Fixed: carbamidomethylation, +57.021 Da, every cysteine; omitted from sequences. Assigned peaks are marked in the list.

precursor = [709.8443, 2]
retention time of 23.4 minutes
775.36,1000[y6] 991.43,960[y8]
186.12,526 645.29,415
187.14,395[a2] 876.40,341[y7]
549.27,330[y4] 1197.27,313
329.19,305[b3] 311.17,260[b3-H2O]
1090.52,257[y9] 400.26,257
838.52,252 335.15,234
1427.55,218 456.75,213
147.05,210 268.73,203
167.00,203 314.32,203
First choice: LTNVDTPECIEK [good, 90%]
Molecular formula: C59H99N15O23S
Error: -1.3 ppm
Bond coverage: 5 of 11
Measured neutral mass: 1417.674 Da

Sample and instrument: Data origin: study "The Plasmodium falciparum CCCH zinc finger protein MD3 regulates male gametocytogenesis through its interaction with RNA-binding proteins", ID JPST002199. BioID proximity labelling in gametocytes, streptavidin enrichment of biotinylated proteins, then LC-MS/MS proteomics. Experimental condition: organism: Plasmodium falciparum. Enzyme: trypsin. Tandem mass spectra were obtained by HCD.